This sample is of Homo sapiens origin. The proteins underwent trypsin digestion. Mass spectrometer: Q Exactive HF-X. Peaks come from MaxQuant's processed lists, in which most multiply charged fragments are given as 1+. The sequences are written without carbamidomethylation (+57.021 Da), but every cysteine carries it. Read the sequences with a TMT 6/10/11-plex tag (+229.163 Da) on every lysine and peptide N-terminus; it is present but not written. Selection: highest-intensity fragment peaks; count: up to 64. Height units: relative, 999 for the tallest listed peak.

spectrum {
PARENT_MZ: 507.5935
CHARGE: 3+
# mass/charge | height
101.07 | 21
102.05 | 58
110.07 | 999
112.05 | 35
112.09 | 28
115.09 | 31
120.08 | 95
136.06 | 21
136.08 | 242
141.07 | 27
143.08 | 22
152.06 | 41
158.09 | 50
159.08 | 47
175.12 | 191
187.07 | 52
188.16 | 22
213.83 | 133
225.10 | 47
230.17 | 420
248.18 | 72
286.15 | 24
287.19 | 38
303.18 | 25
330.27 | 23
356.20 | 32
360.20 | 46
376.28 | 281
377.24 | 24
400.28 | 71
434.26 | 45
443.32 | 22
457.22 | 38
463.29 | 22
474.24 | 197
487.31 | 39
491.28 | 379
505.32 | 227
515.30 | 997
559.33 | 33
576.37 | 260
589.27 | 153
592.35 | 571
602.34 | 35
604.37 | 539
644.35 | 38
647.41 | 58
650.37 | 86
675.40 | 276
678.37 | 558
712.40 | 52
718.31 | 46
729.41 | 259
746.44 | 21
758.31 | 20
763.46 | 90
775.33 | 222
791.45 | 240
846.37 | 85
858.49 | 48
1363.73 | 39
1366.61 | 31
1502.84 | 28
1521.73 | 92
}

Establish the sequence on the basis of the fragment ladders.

Precursor (3+) at m/z 507.5935: neutral mass 1519.759 Da.

The y ions, taken from the C-terminus, build up from water plus a proton (19.018):
y1 175.12: +156.10 = R
y2 303.18: +128.06 = Q
y3 360.20: +57.02 = G
y4 474.24: +114.04 = N
y5 589.27: +115.03 = D
y6 718.31: +129.04 = E
y7 775.33: +57.02 = G
y8 846.37: +71.04 = A
Whole peptide (MH+) minus the last y ion: 674.40 = residues not identified by this step

The b ions, taken from the N-terminus, build up from a proton (1.007):
b1 377.24: +376.23 = F with the terminal +229.16
b2 434.26: +57.02 = G
b3 491.28: +57.02 = G
b4 604.37: +113.09 = L/I
b5 675.40: +71.03 = A
b6 746.44: +71.04 = A

Answer: the peptide is FGGLAAGEDNGQR, with calculated mass 1519.758 Da. Note that the steps do not separate L from I.

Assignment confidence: confident, 99%
Peaks accounted for: 101.07 immonium Q; 102.05 immonium E; 112.09 immonium R-NH3; 120.08 immonium F; 158.09 y1-NH3; 175.12 y1; 230.17 cleaved tag; 286.15 y2-NH3; 303.18 y2; 360.20 y3; 377.24 b1; 434.26 b2; 457.22 y4-NH3; 463.29 a3; 474.24 y4; 491.28 b3; 576.37 a4; 589.27 y5; 604.37 b4; 647.41 a5; 675.40 b5; 718.31 y6; 746.44 b6; 758.31 y7-NH3; 775.33 y7; 846.37 y8